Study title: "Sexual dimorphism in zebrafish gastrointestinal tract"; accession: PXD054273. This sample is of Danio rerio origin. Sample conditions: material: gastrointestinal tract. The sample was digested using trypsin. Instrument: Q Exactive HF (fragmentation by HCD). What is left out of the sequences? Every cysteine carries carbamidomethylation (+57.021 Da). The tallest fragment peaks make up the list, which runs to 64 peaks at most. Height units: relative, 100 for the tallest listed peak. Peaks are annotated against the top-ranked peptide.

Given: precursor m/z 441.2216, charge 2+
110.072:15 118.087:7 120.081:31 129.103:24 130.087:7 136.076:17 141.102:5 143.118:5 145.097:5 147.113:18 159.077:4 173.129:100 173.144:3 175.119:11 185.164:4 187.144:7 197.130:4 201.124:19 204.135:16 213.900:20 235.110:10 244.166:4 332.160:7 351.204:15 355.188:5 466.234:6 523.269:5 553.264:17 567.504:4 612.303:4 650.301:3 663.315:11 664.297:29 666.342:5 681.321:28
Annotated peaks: y1 147.113 | y2 204.135 | y3 351.204 | y4 466.234 | y5 553.264 | y6 681.321 | b2 201.124 | y1-H2O 129.103 | y1-NH3 130.087 | y6-H2O 663.315 | y6-NH3 664.297 | y6-H2O^2 332.160 | a2 173.129 | immonium F 120.081
Best match: SLQSDFGK (almost certain, 99%)
Modified residues: none
Calculated monoisotopic mass: 880.4290 Da
Intensity explained: 69%
Source protein: Tetraspanin 35 isoform X1 (tspan34b, A0AC58IHL9)
Location: 131-138
Protein's organism: Danio rerio
Observed mass: 880.429 Da